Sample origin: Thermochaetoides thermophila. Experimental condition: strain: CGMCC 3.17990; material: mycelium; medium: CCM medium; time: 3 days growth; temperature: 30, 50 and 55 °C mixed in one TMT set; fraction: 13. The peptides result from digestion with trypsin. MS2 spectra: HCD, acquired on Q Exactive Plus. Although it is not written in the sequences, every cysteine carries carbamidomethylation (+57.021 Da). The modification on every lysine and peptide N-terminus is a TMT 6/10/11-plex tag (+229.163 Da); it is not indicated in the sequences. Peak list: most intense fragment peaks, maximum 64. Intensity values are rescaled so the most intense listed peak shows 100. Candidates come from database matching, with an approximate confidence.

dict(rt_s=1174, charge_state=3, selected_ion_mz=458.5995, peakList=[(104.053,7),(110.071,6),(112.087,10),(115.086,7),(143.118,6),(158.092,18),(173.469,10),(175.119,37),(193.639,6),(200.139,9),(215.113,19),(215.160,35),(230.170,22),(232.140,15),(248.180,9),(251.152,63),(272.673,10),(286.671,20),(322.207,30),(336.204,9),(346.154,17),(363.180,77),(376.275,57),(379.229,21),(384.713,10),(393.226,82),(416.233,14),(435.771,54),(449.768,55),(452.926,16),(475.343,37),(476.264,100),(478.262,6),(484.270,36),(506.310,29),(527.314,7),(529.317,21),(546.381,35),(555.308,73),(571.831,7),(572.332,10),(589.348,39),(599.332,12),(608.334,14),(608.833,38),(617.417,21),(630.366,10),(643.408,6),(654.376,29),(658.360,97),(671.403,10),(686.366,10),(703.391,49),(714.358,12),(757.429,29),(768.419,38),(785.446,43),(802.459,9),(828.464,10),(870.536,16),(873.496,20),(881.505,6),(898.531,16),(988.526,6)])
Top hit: RDAVNIIMGR
Probability: 0.99
Calculated mass: 1372.7812 Da
Explained intensity: 63%
Bond coverage: 9 of 9
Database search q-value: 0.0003
Protein match: Phospho-2-dehydro-3-deoxyheptonate aldolase (CTHT_0044960, G0S988)
Protein positions: 47-56
Neutral mass: 1372.777 Da
Order not shown by the fragments: none
Interpreted peaks: 476.26: y4 | 393.23: b5^2 | 363.18: y3 | 555.31: b3-NH3 | 251.15: b2^2 | 449.77: b6^2 | 703.39: y6 | 785.45: b5 | 589.35: y5 | 768.42: b5-NH3 | 175.12: y1 | 484.27: b2-NH3 | 506.31: b7^2 | 654.38: b4-NH3 | 230.17: intact tag | 873.50: y8 | 286.67: b3^2 | 215.11: y2-NH3 | 158.09: y1-NH3 | 346.15: y3-NH3 | 452.93: parent-NH3^3 | 898.53: b6 | 870.54: a6 | 232.14: y2 | 112.09: immonium R-NH3 | 572.33: b3 | 686.37: y6-NH3 | 384.71: b5-NH3^2 | 671.40: b4 | 802.46: y7 | 336.20: b4^2 | 571.83: b8^2 | 104.05: immonium M | 193.64: b1^2 | 643.41: a4 | 988.53: y9 | 881.51: b6-NH3